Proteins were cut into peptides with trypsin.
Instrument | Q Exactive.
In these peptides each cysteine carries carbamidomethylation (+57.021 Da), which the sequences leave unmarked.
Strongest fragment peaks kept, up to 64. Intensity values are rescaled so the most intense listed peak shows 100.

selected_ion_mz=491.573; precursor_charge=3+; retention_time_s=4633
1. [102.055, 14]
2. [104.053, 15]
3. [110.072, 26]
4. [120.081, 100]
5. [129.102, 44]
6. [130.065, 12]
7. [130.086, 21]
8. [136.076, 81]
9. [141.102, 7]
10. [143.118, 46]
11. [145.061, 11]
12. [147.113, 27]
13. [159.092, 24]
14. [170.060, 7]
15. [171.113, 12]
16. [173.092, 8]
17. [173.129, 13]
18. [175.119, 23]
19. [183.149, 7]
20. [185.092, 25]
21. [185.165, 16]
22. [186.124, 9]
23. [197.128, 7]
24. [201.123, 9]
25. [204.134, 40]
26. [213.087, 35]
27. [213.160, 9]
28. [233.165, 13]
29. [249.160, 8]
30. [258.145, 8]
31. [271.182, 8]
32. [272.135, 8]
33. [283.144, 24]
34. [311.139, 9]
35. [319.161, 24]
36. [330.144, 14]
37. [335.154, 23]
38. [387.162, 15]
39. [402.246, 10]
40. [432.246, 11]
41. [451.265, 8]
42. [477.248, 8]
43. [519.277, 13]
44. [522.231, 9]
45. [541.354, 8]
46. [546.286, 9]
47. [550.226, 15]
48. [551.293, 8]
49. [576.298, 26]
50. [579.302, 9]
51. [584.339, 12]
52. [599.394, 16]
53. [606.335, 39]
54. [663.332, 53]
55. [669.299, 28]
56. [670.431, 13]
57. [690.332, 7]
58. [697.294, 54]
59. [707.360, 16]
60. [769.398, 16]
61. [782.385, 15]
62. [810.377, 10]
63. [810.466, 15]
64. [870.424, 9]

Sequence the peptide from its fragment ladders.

The precursor m/z of 491.573 at charge 3+ translates to a neutral mass of 1471.697 Da.

We read the y series from the C-terminus, starting from water plus a proton (19.018):
y1 147.113: +128.095 = K
y2 204.134: +57.021 = G
y3 319.161: +115.027 = D
y4 432.246: +113.085 = L/I
y5 519.277: +87.031 = S
y6 576.298: +57.021 = G
y7 663.332: +87.034 = S
Spacing between the final y ion and MH+: 809.37 = a gap of unknown composition

b series, read from the N-terminus, beginning at a proton (1.007):
b? 387.162: +386.155 = a gap of unknown composition
b? 550.226: +163.064 = Y
b? 697.294: +147.068 = F
b? 810.377: +113.083 = L/I

Together the steps give {386.155}YFLSGSLDGK, with each open stretch written as its mass. I and L are not distinguished.

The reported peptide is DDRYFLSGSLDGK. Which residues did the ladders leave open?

- DDR: calculated 386.155, observed 386.155
Whole peptide: calculated 1471.694 Da, measured 1471.697.

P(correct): 99%
Interpreted peaks: 120.081 is immonium F | 129.102 is y1-H2O+ | 130.086 is y1-NH3+ | 136.076 is immonium Y | 147.113 is y1+ | 186.124 is y2-H2O+ | 204.134 is y2+ | 258.145 is int(LSG) | 319.161 is y3+ | 387.162 is b3+ | 432.246 is y4+ | 519.277 is y5+ | 522.231 is a4+ | 550.226 is b4+ | 576.298 is y6+ | 663.332 is y7+ | 669.299 is a5+ | 697.294 is b5+ | 782.385 is a6+ | 810.377 is b6+